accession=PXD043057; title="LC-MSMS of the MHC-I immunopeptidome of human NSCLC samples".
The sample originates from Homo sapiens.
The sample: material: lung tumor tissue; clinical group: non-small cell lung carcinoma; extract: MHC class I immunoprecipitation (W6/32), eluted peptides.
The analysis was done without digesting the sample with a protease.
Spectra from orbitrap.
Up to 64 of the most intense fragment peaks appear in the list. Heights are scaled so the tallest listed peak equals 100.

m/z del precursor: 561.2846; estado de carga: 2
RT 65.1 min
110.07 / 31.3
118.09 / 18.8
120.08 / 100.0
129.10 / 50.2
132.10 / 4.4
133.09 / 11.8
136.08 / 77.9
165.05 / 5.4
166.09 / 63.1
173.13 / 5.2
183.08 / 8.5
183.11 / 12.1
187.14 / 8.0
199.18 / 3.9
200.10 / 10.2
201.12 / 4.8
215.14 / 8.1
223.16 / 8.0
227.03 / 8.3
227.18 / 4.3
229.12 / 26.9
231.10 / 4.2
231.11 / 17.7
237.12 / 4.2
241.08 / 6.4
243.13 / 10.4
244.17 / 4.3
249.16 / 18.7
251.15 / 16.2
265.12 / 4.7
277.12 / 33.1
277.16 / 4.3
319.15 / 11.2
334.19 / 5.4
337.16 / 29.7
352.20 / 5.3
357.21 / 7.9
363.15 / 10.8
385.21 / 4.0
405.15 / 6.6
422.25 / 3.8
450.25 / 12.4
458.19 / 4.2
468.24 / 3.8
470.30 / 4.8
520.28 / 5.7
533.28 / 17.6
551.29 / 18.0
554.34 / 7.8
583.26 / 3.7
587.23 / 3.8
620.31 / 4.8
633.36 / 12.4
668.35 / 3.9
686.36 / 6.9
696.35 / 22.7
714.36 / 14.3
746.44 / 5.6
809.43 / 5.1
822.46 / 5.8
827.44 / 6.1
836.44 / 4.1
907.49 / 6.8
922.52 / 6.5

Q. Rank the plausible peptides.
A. AQHLTYLEF 99%

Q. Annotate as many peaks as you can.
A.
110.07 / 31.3 H immonium
118.09 / 18.8 ?
120.08 / 100.0 F immonium
129.10 / 50.2 ?
132.10 / 4.4 ?
133.09 / 11.8 ?
136.08 / 77.9 Y immonium
165.05 / 5.4 ?
166.09 / 63.1 y1
173.13 / 5.2 ?
183.08 / 8.5 b2-NH3
183.11 / 12.1 ?
187.14 / 8.0 internal LT-CO
199.18 / 3.9 ?
200.10 / 10.2 b2
201.12 / 4.8 ?
215.14 / 8.1 internal LT
223.16 / 8.0 internal HL-CO
227.03 / 8.3 ?
227.18 / 4.3 ?
229.12 / 26.9 ?
231.10 / 4.2 ?
231.11 / 17.7 ?
237.12 / 4.2 internal TY-CO
241.08 / 6.4 ?
243.13 / 10.4 internal LE
244.17 / 4.3 ?
249.16 / 18.7 internal YL-CO
251.15 / 16.2 internal HL
265.12 / 4.7 internal TY
277.12 / 33.1 y2-H2O
277.16 / 4.3 internal YL
319.15 / 11.2 b3-H2O
334.19 / 5.4 internal HLT-H2O
337.16 / 29.7 b3
352.20 / 5.3 internal HLT
357.21 / 7.9 ?
363.15 / 10.8 ?
385.21 / 4.0 ?
405.15 / 6.6 ?
422.25 / 3.8 a4
450.25 / 12.4 b4
458.19 / 4.2 ?
468.24 / 3.8 ?
470.30 / 4.8 ?
520.28 / 5.7 ?
533.28 / 17.6 b5-H2O
551.29 / 18.0 b5
554.34 / 7.8 ?
583.26 / 3.7 ?
587.23 / 3.8 ?
620.31 / 4.8 ?
633.36 / 12.4 ?
668.35 / 3.9 ?
686.36 / 6.9 a6
696.35 / 22.7 b6-H2O
714.36 / 14.3 b6
746.44 / 5.6 ?
809.43 / 5.1 b7-H2O
822.46 / 5.8 ?
827.44 / 6.1 b7
836.44 / 4.1 ?
907.49 / 6.8 ?
922.52 / 6.5 ?

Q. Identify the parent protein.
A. RAS guanyl-releasing protein 4 (RASGRP4, Q8TDF6), residues 206 to 214.

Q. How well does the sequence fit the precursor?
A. We calculate m/z 561.2849, so the error is -0.6 ppm.

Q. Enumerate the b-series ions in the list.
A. b2, b3, b4, b5, b6 and b7.